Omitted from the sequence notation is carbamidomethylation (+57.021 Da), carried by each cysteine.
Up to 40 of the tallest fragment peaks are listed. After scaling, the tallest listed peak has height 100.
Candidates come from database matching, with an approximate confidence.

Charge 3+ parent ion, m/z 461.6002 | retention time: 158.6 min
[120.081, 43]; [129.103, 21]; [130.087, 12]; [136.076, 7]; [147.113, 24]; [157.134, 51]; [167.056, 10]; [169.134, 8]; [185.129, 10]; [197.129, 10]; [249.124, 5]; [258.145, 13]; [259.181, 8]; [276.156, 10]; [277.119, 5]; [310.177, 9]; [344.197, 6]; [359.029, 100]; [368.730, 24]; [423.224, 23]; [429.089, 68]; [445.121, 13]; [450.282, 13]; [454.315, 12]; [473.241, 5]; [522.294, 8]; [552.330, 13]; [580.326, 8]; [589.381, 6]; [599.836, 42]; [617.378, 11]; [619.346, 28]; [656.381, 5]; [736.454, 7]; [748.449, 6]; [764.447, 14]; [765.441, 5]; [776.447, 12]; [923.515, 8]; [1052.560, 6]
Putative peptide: AIIRYFPVFEK (almost certain)
Formula: C69H103N15O15
Calculated mass: 1381.7758 Da
Explained intensity: 59%
Backbone bonds with an ion: 9 of 10
Protein match: Glutathione S-transferase A4 (GSTA4, O15217)
Protein positions: 128-138
Order taken from the database: I3-R4
Matched peaks: 120.081 (F immonium), 129.103 (y1-H2O), 130.087 (y1-NH3), 136.076 (Y immonium), 147.113 (y1), 157.134 (a2), 169.134 (internal PV-CO), 185.129 (b2), 197.129 (internal PV), 249.124 (internal FE-CO), 258.145 (y2-H2O), 276.156 (y2), 277.119 (internal FE), 310.177 (y5 2+), 344.197 (internal FPV), 423.224 (y3), 454.315 (b4), 473.241 (internal PVFE), 522.294 (y4), 580.326 (internal IRYF), 589.381 (a5), 599.836 (y9 2+), 617.378 (b5), 619.346 (y5), 656.381 (y10 2+), 736.454 (a6), 764.447 (b6)

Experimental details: This one is from Homo sapiens. Experimental condition: method: Q Exactive, LC-MS/MS. The peptides result from digestion with trypsin. How were the ions fragmented? By HCD.